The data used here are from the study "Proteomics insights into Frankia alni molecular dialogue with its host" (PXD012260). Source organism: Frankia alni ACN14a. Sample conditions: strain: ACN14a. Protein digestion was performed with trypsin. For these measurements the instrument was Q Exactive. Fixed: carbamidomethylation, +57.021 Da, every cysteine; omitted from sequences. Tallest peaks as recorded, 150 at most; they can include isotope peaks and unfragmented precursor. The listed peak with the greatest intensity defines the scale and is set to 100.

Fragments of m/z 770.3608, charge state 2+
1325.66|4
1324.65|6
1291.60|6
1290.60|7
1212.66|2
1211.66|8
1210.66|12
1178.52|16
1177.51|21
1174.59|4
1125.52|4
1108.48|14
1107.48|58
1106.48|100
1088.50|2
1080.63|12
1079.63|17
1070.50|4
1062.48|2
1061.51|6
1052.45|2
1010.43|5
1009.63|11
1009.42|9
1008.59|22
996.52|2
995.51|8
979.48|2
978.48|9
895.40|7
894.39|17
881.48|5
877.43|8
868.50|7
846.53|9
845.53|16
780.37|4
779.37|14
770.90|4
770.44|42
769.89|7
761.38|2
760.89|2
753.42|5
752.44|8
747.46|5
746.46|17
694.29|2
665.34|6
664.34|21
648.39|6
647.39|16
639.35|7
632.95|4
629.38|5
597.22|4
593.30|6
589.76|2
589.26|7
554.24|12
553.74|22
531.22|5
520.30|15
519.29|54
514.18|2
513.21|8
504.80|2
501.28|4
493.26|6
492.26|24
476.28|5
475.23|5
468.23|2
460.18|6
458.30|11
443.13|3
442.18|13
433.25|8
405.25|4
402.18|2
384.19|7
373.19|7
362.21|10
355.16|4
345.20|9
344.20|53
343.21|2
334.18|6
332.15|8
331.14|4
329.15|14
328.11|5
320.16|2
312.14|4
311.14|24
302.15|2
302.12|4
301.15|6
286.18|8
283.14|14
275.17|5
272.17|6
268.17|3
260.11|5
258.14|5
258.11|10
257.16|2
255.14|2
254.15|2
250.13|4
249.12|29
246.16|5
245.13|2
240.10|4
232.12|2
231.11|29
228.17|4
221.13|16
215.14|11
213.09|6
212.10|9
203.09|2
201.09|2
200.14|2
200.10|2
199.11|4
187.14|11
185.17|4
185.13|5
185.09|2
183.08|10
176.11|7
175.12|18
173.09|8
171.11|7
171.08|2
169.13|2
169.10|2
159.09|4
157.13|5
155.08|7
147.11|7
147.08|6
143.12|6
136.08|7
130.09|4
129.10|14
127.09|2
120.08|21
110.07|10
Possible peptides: {"FTIAPDDDATPGYR via the M+1 peak": "probable"}
Monoisotopic mass: 1537.7049 Da | Observed mass: 1538.707 Da (M+1 peak)
Identified fragments: 120.08 imm. F, 127.09 int. PG-CO, 136.08 imm. Y, 155.08 int. PG, 157.13 int. IA-CO, 169.10 int. AP, 171.11 int. TP-CO, 173.09 int. AT, 175.12 y1, 185.09 int. PD-CO, 185.13 int. IA, 187.14 int. TI-CO, 199.11 int. TP, 213.09 int. PD, 215.14 int. TI, 221.13 a2, 231.11 b2-H2O, 232.12 b2-H2O iso1, 249.12 b2, 250.13 b2 iso1, 268.17 int. TIA-H2O, 286.18 int. TIA, 328.11 int. PDD, 344.20 b3-H2O, 345.20 b3-H2O iso1, 362.21 b3, 405.25 a4, 433.25 b4, 475.23 y4-NH3, 492.26 y4, 514.18 int. PDDDA, 553.74 y10²⁺, 554.24 y10²⁺ iso1, 589.26 y11²⁺, 589.76 y11²⁺ iso1, 664.34 y6, 665.34 y6 iso1, 779.37 y7, 780.37 y7 iso1, 894.39 y8, 895.40 y8 iso1, 1009.42 y9, 1010.43 y9 iso1, 1106.48 y10, 1107.48 y10 iso1, 1108.48 y10 iso2, 1177.51 y11, 1178.52 y11 iso1, 1290.60 y12, 1291.60 y12 iso1
Further peaks fit a co-eluting peptide: EAGAMAYVVKPFQK (2+, m/z 769.91): 147.11 y1, 201.09 b2, 258.11 b3, 275.17 y2, 329.15 b4, 460.18 b5, 519.29 y4, 531.22 b6, 647.39 y5, 694.29 b7, 746.46 y6, 845.53 y7, 1008.59 y8, 1079.63 y9, 1210.66 y10